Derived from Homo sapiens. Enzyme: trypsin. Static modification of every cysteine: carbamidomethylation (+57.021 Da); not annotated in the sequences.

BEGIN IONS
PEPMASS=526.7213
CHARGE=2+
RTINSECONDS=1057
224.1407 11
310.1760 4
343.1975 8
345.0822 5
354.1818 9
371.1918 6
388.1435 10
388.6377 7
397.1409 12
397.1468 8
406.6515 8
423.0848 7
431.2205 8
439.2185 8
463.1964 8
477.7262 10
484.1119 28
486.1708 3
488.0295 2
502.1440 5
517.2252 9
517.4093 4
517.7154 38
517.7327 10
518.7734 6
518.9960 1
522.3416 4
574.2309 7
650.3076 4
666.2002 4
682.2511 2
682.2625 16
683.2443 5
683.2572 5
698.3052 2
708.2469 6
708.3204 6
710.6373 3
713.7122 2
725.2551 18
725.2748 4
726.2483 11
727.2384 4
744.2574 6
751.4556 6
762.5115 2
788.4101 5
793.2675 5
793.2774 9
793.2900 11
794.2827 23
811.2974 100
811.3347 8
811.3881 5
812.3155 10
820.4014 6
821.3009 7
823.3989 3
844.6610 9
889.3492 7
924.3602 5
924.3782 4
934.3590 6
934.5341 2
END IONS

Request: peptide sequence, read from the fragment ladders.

The neutral mass of the precursor (m/z 526.7213, 2+) is 1051.428 Da.

y ladder from the C-terminus, baseline water + proton = 19.018:
y2 310.1760: +291.1582 = a mass that would fit K + Y
y3 439.2185: +129.0425 = E
y4 682.2511: +243.0326 = Y(+79.97)
y5 811.2974: +129.0463 = E
y6 924.3782: +113.0808 = L/I
Last y ion to whole peptide (MH+): 128.06 = Q

Sequence with mass gaps: QLEY(ph)E{291.1582}. L is written for L/I.

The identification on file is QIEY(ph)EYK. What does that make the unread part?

291.1582 Da is YK, whose residues add up to 291.158.
The peptide's calculated mass is 1051.426 Da.

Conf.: almost certain
Assigned peaks:
b2-H2O	224.1407
y2	310.1760
a3	343.1975
b3	371.1918
y5-H2O^2+	397.1468
y3	439.2185
prec-H3PO4^2+	477.7262
prec-H2O^2+	517.7154
y4	682.2511
b5-H2O	725.2551
b5-NH3	726.2483
y5-H2O	793.2774
y5	811.2974
y6	924.3782